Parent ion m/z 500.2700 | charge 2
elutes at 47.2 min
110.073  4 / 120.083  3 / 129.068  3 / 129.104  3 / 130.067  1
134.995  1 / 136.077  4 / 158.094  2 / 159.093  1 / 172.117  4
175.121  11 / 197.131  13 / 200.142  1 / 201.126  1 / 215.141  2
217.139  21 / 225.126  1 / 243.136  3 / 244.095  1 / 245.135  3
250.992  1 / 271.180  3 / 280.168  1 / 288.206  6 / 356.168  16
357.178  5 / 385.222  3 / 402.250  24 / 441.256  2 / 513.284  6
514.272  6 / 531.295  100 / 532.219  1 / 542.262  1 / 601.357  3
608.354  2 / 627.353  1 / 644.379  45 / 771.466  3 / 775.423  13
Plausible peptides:
1) [Gln->pyro-Glu]-QIMIENLR - 0.99
Elemental formula: C43H74N12O13S
Calculated mass: 998.5219 Da
Precursor error: +3.5 ppm
Share of listed intensity explained: 87%
Protein match: Leucine carboxyl methyltransferase 1 (LCMT1, Q9UIC8)
Location: 239-246
Protein's organism: Homo sapiens
Fragment annotation: 175.121 -> y1 | 288.206 -> y2 | 402.250 -> y3 | 531.295 -> y4 | 644.379 -> y5 | 775.423 -> y6 | 225.126 -> b2 | 356.168 -> b3 | 158.094 -> y1-NH3 | 271.180 -> y2-NH3 | 385.222 -> y3-NH3 | 513.284 -> y4-H2O | 514.272 -> y4-NH3 | 627.353 -> y5-NH3 | 197.131 -> a2 | 215.141 -> int(IE-CO) | 217.139 -> int(IM-CO) | 243.136 -> int(IE) | 244.095 -> int(EN) | 245.135 -> int(IM) | 357.178 -> int(IEN)

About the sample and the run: Source species: Homo sapiens. The experiment used HCD for fragmentation.